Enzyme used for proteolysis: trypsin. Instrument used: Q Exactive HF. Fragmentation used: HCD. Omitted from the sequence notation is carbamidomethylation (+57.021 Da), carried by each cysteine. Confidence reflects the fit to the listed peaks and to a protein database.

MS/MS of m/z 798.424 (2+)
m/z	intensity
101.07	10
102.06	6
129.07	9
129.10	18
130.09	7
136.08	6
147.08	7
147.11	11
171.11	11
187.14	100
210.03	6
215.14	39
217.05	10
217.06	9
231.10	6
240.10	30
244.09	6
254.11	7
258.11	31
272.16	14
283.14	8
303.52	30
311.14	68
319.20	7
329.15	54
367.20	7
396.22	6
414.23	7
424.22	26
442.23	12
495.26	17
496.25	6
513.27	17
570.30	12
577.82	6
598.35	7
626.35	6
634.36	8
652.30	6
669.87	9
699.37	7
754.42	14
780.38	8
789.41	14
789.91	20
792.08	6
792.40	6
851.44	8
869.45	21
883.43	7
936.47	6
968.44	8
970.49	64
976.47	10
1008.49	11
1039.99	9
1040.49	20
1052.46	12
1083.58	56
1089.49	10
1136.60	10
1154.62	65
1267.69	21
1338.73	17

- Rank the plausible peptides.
  EQALALTDALNHTAK, confident

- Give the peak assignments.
  101.07: Q immonium; 102.06: a1; 129.10: y1-H2O; 130.09: y1-NH3; 147.11: y1; 187.14: internal LT-CO; 215.14: internal LT; 240.10: b2-H2O; 258.11: b2; 311.14: b3-H2O; 319.20: y3; 329.15: b3; 414.23: a4; 424.22: b4-H2O; 442.23: b4; 495.26: b5-H2O; 496.25: b5-NH3; 513.27: b5; 570.30: y5; 577.82: y11²⁺; 626.35: b6; 634.36: y12²⁺; 669.87: y13²⁺; 754.42: y7; 789.41: prec-H2O²⁺; 789.91: prec-NH3²⁺; 851.44: y8-H2O; 869.45: y8; 970.49: y9; 1083.58: y10; 1136.60: y11-H2O; 1154.62: y11; 1267.69: y12; 1338.73: y13